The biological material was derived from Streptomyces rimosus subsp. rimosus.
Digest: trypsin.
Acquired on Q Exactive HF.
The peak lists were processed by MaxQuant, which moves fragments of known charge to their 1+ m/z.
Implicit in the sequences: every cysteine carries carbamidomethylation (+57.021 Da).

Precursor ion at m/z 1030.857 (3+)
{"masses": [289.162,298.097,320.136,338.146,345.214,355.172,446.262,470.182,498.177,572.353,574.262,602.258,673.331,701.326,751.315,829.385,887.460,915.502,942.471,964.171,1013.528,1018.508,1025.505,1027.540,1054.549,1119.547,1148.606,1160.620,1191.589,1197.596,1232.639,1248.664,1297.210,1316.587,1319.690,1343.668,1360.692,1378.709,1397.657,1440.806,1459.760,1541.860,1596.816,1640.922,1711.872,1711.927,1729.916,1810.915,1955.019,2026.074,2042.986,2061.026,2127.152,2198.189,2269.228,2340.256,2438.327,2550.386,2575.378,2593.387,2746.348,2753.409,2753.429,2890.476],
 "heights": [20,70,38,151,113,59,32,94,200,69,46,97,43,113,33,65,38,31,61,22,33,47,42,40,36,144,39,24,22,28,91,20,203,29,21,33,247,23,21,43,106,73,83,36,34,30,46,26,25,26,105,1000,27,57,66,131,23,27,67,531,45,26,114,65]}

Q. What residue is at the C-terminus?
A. K, that is, lysine.

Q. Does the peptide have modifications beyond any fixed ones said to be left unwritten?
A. No, there is none to report.

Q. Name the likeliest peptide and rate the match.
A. AEHCPGVAAATWQAVTGQALRPVCITPTK (prob. 0.99)

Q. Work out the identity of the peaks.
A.
345.214 y3
446.262 y4
915.502 y8
1440.806 y13
1541.860 y14
1640.922 y15
1711.927 y16
2026.074 y18
2127.152 y19
2198.189 y20
2269.228 y21
2340.256 y22
1248.664 y24^2
2593.387 y25
1297.210 y25^2
2753.429 y26
2890.476 y27
964.171 y27^3
338.146 b3
498.177 b4
751.315 b7
2746.348 b26
2575.378 y25-H2O
320.136 b3-H2O
470.182 a4